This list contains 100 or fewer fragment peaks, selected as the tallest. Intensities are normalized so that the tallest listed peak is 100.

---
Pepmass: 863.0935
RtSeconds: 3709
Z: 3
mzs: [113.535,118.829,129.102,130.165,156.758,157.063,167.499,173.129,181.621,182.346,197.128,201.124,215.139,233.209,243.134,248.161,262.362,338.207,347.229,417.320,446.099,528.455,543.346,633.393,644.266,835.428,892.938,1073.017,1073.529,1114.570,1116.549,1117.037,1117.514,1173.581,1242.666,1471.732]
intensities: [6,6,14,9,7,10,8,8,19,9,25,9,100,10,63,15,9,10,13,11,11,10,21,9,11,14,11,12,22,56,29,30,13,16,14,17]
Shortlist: {"EIISSDSADVVNDKPASDSNPVVTK": 0.90}
PTMs: none | Calculated mass: 2586.2661 Da | Mass error: -2.9 ppm | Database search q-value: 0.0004 | Order not fixed by the main ion series: E1-I2, I3-S4, S5-V11, N12-D13, P15-N20, P21-V22, T24-K25
Fragment ions: [(215.139, "a2"), (243.134, "b2"), (1114.570, "y11"), (1116.549, "b11"), (197.128, "int. PV"), (543.346, "y5"), (1471.732, "y14"), (248.161, "y2"), (1242.666, "y12"), (129.102, "y1-H2O"), (347.229, "y3"), (1073.017, "y21^2+"), (338.207, "b3-H2O"), (201.124, "int. IS"), (173.129, "int. IS-CO")]

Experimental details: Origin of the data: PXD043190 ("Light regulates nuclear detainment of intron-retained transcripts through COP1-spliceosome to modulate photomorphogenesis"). The specimen is from Arabidopsis thaliana. Sample details: genotype: DCS2 overexpression (YFP tag); treatment: immunoprecipitation bait DCS2 (YFP tag). The proteins were cleaved with trypsin. Recorded with HCD fragmentation (instrument: Orbitrap Fusion).